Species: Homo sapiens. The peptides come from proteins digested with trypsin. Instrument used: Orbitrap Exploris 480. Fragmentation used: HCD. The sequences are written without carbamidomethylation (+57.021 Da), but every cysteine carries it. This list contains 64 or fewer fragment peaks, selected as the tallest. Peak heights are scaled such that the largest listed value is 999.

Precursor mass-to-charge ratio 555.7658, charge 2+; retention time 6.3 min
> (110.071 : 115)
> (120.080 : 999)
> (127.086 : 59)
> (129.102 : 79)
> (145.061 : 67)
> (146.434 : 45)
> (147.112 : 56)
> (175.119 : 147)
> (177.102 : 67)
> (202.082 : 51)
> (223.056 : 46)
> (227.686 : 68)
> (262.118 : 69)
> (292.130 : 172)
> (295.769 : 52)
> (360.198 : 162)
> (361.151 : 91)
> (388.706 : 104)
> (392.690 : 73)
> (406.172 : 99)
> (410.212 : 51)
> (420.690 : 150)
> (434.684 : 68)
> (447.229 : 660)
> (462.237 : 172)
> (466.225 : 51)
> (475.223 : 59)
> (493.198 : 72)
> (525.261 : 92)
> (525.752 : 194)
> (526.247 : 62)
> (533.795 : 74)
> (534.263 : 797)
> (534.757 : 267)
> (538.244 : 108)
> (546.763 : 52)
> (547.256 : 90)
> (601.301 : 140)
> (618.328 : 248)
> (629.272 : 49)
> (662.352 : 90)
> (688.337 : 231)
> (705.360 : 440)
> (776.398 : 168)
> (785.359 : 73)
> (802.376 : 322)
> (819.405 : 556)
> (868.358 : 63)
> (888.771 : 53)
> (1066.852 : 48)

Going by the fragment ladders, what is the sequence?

Converting the precursor at m/z 555.7658 (2+) to neutral mass gives 1109.517 Da.

Reading from the C-terminal end, the y series starts at water plus a proton (19.018):
y1 175.119: +156.101 = R
y3 360.198: +185.079 = a gap, perhaps A + N, or G + Q
y4 447.229: +87.031 = S
y5 618.328: +171.099 = K(+43.01)
y6 705.360: +87.032 = S
y7 819.405: +114.045 = N
Subtract the last y ion from the whole peptide (MH+): 291.12 = a gap, perhaps Q + Y

With a proton (1.007) as the starting point, the b ladder from the N-terminus reads:
b2 145.061: +144.054 = a gap, perhaps G + S
b3 292.130: +147.069 = F
b4 406.172: +114.042 = N
b5 493.198: +87.026 = S

From these steps alone: {144.054}FNSK[Carbamyl]S{185.079}R.

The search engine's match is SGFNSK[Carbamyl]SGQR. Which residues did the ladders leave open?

144.054 Da is SG, whose residues add up to 144.053.
185.079 Da is GQ, whose residues add up to 185.080.
Calculated mass 1109.521 Da; observed 1109.517 Da.

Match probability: 0.90
Peak identities:
m/z 175.119: y1
m/z 360.198: y3
m/z 447.229: y4
m/z 618.328: y5
m/z 705.360: y6
m/z 819.405: y7
m/z 410.212: y7^2+
m/z 145.061: b2
m/z 292.130: b3
m/z 406.172: b4
m/z 493.198: b5
m/z 601.301: y5-NH3
m/z 688.337: y6-NH3
m/z 802.376: y7-NH3
m/z 475.223: y8-NH3^2+
m/z 546.763: prec-H2O^2+
m/z 547.256: prec-NH3^2+
m/z 202.082: int NS
m/z 262.118: int FN
m/z 120.080: immonium F